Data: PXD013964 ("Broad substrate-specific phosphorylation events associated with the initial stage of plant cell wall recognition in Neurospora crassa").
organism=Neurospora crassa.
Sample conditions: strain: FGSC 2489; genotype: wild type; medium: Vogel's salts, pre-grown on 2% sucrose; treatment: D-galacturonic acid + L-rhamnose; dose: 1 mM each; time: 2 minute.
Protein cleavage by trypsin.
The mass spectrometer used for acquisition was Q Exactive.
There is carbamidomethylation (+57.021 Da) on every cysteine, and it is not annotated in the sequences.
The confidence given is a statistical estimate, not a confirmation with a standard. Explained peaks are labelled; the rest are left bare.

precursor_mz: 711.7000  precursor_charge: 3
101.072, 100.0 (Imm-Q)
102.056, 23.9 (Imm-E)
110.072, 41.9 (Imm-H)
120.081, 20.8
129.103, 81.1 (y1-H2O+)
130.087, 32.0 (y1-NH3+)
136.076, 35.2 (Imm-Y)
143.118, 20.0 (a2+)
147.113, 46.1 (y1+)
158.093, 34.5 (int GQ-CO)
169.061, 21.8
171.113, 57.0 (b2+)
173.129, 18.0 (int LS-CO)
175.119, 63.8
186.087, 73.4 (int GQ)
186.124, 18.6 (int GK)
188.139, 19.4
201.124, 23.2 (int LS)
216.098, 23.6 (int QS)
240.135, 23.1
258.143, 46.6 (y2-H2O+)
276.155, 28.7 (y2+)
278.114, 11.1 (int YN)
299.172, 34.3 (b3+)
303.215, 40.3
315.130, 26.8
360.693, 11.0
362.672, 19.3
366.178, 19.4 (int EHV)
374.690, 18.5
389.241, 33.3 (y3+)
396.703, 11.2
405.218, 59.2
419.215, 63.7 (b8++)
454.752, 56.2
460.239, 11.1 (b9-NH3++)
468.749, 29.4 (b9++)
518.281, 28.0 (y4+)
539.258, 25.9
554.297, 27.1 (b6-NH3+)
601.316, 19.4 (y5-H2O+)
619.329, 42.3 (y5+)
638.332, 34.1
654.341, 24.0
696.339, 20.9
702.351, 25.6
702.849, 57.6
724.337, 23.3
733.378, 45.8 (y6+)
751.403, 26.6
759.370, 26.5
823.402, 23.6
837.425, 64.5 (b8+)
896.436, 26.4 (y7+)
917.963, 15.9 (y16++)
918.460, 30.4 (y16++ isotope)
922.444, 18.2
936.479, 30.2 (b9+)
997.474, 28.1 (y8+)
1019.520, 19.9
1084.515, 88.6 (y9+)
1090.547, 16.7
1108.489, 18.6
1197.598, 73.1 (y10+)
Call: LGQSGKEHVLSTYNTELEK, confident, 99%
Modifications: none
Chemical formula: C92H149N25O33
Calculated mass: 2132.0750 Da
Matched intensity: 65%
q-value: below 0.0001
From protein: CAP20-virulence factor (NCU03370, V5IN93)
Residues: 123-141
Precursor neutral mass: 2132.078 Da